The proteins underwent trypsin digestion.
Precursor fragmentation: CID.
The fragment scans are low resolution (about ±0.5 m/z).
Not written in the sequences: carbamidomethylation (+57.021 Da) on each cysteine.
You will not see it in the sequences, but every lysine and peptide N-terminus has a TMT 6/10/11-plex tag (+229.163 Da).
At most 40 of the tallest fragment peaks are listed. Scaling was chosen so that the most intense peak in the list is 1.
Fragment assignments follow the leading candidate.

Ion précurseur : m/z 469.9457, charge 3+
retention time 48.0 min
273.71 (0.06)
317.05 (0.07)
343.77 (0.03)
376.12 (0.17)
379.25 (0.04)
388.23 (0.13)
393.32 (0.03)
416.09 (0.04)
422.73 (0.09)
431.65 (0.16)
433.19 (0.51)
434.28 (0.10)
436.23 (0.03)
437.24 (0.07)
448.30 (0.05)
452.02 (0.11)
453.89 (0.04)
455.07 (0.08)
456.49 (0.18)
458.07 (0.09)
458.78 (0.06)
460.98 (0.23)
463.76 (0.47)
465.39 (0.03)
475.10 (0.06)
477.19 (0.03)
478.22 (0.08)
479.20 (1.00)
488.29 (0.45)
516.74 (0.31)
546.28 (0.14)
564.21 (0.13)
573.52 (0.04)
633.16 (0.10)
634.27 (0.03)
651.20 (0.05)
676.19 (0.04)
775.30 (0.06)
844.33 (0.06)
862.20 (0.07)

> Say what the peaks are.
376.12: y_1, 433.19: y_2, 546.28: y_3, 273.71: y_3++, 633.16: y_4, 317.05: y_4++, 475.10: b_3, 676.19: b_5, 775.30: b_6, 388.23: b_6++, 862.20: b_7, 431.65: b_7++, 488.29: b_8++, 516.74: b_9++, 416.09: y_2-NH3, 844.33: b_7-H2O, 422.73: b_7-H2O++, 479.20: b_8-H2O++, 458.07: b_3-NH3 or y_7-H2O++, 463.76: precursor-H2O+++, 434.28: y_2 iso1, 634.27: y_4 iso1

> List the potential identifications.
- GSTSNVSIGK (confidence 99%)